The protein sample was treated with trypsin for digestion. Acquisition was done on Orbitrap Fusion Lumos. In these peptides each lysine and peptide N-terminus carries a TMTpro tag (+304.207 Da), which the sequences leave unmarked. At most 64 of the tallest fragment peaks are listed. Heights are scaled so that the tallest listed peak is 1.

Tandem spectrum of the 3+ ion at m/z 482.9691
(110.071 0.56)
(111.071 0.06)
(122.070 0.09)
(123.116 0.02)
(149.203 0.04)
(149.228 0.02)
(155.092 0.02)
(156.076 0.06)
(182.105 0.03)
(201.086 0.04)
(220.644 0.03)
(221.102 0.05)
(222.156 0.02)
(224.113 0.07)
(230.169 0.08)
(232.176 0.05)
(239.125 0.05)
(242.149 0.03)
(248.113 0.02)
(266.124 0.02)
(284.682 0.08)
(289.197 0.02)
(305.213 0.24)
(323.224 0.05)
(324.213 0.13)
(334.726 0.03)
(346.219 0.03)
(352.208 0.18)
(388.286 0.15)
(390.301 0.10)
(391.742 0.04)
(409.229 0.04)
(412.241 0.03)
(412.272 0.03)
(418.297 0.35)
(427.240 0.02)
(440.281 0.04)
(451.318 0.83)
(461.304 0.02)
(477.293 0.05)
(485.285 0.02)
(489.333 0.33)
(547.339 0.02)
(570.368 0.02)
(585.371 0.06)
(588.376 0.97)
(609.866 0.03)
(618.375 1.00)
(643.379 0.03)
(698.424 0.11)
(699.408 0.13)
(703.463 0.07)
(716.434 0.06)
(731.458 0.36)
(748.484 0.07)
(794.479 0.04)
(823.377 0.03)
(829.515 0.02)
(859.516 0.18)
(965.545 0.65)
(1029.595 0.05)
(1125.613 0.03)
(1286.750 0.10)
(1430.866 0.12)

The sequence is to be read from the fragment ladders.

The uncharged mass of the precursor at m/z 482.9691 (3+) is 1445.885 Da.

y series from the C-terminal end, starting value H2O + H+ (19.018):
y1 451.318: +432.300 = K(+304.21)
y2 588.376: +137.058 = H
y3 716.434: +128.058 = Q
y4 829.515: +113.081 = L/I
y6 1029.595: +200.080 = a gap, perhaps A + E, or C + P
The whole peptide (MH+) lies 417.30 above the last y ion, matching L/I with the terminal +304.21

b ions: N-terminus first, starting mass one proton (1.007):
b1 418.297: +417.290 = L/I with the terminal +304.21
b2 489.333: +71.036 = A
b3 618.375: +129.042 = E
b4 731.458: +113.083 = L/I
b5 859.516: +128.058 = Q
Difference between MH+ less water and the last b ion: 569.37 = a gap, perhaps H + K(+304.21)

So the match is IAELQHK, and its mass works out to 1445.885 Da. These steps cannot tell L from I.

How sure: very high, 99%
Ions assigned: 618.375 -> b3, 588.376 -> y2, 451.318 -> y1, 110.071 -> imm H, 731.458 -> b4, 418.297 -> b1, 489.333 -> b2, 305.213 -> tag ion, 859.516 -> b5, 699.408 -> y3-NH3, 698.424 -> y3-H2O, 390.301 -> a1, 703.463 -> a4, 716.434 -> y3, 1029.595 -> y6, 477.293 -> prec-NH3^3, 201.086 -> AE internal, 242.149 -> LQ internal, 829.515 -> y4, 570.368 -> y2-H2O, 266.124 -> QH internal